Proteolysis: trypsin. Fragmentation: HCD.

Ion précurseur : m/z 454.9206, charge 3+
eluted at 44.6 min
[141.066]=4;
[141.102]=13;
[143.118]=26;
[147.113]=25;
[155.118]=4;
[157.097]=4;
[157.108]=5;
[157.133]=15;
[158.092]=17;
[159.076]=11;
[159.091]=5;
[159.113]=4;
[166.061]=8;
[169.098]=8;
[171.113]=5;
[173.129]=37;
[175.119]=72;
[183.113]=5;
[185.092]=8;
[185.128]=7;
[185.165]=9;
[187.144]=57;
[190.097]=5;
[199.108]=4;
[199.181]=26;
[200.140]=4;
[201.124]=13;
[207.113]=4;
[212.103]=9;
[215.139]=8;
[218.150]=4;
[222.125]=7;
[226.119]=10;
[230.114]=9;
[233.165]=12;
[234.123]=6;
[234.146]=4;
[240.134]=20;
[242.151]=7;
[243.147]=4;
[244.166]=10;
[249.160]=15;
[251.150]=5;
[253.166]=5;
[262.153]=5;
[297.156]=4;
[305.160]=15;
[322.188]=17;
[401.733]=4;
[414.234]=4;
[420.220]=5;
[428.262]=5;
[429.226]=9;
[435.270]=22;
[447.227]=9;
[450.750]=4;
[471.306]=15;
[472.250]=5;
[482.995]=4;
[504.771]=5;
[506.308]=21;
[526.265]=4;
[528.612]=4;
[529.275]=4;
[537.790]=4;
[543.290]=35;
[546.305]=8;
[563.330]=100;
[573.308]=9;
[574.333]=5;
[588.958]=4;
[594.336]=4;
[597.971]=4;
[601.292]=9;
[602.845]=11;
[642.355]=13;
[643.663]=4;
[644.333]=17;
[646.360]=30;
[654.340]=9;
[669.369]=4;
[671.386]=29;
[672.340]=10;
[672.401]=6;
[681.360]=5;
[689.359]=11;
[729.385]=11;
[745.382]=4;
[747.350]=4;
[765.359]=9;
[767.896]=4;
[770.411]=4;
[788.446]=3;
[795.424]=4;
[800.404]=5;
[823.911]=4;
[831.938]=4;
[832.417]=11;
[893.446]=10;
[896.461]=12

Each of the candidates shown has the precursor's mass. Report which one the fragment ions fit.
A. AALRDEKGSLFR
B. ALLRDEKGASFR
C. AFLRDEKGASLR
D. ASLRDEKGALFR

Chosen: D (ASLRDEKGALFR). Matched b and y ions: 4 for A, 4 for B, 2 for C and 12 for D.

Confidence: very high, 99%
Interpreted peaks: {"141.07": "b2-H2O", "157.11": "y1-H2O", "158.09": "y1-NH3", "159.08": "b2", "175.12": "y1", "242.15": "GAL internal", "244.17": "a3", "305.16": "y2-NH3", "322.19": "y2", "401.73": "y7-H2O²⁺", "420.22": "b8-H2O²⁺", "428.26": "b4", "429.23": "b8²⁺", "435.27": "y3", "472.25": "SLRD internal", "506.31": "y4", "526.27": "b5-NH3", "529.28": "RDEK internal", "537.79": "y9-NH3²⁺", "543.29": "b5", "546.31": "y9²⁺", "563.33": "y5", "594.34": "y10-NH3²⁺", "602.85": "y10²⁺", "646.36": "y11²⁺"}